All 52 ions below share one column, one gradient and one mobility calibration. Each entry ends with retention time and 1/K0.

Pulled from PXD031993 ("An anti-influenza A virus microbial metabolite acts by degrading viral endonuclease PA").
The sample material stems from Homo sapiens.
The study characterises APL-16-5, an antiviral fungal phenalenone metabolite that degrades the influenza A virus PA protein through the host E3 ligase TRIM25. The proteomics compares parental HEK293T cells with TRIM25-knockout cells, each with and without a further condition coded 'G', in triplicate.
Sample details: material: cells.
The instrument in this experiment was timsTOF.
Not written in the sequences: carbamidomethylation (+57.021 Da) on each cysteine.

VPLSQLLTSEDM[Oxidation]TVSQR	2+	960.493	59.4	1.144
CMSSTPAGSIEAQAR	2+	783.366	25.3	1.027
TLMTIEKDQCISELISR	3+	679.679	60.1	0.883
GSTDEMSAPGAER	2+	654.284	13.0	0.904
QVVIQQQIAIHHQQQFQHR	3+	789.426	24.1	0.996
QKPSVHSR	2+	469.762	2.4	0.815
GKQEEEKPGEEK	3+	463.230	3.7	0.777
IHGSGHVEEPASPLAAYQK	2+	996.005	26.3	1.183
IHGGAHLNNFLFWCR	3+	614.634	58.1	0.850
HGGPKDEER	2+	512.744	2.0	0.857
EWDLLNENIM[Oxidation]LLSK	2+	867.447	81.9	1.097
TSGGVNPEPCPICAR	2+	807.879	26.7	1.041
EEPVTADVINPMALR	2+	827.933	65.1	1.087
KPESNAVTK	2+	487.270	5.3	0.808
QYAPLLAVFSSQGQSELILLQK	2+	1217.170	89.2	1.329
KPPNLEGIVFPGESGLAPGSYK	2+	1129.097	65.2	1.253
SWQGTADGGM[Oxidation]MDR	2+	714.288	19.2	0.981
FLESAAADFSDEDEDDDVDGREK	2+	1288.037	43.4	1.316
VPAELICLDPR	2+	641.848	56.6	0.969
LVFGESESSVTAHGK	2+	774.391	27.3	1.060
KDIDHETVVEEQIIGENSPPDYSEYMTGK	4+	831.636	56.7	1.010
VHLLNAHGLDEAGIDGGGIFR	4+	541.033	56.9	0.880
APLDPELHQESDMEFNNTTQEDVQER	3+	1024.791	45.0	1.033
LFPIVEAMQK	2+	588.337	65.5	0.917
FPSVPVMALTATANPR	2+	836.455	73.5	1.101
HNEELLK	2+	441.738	10.1	0.841
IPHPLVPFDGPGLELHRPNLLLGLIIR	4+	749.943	83.7	0.979
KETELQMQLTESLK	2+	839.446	45.9	1.094
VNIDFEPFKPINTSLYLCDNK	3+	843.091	77.4	0.995
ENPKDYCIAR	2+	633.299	14.0	0.942
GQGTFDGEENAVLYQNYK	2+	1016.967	46.0	1.172
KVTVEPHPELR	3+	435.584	14.4	0.801
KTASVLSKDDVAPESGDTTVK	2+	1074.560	20.3	1.230
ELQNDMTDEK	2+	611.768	13.2	0.934
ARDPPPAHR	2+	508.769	4.9	0.817
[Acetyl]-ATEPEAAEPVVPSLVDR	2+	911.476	66.4	1.147
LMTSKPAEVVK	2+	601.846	16.1	0.976
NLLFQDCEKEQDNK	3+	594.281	30.2	0.834
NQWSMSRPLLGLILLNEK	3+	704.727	82.9	0.970
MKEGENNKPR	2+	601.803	3.1	0.902
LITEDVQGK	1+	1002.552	18.5	1.149
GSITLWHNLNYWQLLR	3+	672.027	81.2	0.910
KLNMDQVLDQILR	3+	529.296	77.2	0.784
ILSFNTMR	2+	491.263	37.5	0.816
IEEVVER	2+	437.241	14.7	0.806
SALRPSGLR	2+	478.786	12.2	0.848
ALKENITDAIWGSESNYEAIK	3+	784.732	62.0	0.969
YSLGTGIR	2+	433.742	32.6	0.810
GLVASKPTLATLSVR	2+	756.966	44.3	1.090
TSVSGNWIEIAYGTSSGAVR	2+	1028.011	69.8	1.177
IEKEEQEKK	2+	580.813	2.0	0.890
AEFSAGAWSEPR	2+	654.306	40.5	0.999